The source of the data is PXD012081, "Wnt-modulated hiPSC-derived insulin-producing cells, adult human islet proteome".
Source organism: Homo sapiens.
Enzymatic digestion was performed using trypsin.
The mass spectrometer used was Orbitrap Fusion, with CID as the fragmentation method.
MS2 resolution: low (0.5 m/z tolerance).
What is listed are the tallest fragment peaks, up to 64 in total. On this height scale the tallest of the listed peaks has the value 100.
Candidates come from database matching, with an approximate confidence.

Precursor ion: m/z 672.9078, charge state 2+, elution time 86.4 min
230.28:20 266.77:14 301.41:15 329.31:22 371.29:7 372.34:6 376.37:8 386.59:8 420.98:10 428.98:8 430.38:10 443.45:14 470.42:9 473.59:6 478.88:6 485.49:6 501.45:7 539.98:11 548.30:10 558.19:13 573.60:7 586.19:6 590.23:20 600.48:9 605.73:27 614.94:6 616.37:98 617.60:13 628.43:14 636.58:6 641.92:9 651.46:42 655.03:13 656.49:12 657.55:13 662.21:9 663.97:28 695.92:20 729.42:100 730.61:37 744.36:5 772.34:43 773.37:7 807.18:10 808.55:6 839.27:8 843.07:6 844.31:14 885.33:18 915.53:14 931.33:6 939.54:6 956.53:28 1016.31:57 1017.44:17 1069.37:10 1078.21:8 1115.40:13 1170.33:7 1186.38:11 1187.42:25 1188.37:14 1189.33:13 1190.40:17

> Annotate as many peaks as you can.
| m/z | ion |
|---|---|
| 729.42 | y7 |
| 844.31 | y8 |
| 915.53 | y9 |
| 1016.31 | y10 |
| 329.31 | b1 |
| 430.38 | b2 |
| 501.45 | b3 |
| 616.37 | b4 |
| 772.34 | b6 |
| 885.33 | b7 |
| 956.53 | b8 |
| 371.29 | y3-H2O |
| 939.54 | b8-NH3 |
| 301.41 | a1 |
| 744.36 | a6 |
| 663.97 | prec-H2O²⁺ |
| 730.61 | y7 iso1 |
| 773.37 | b6 iso1 |
| 1017.44 | y10 iso1 |

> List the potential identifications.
{"(tmt)-VTADGVIALTR": 0.99}

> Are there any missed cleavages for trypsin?
No.

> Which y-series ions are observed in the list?
y7, y8, y9 and y10.

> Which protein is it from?
Tetratricopeptide repeat protein 28 (TTC28, Q96AY4), residues 1633 to 1643.

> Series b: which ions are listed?
b1, b2, b3, b4, b6, b7 and b8.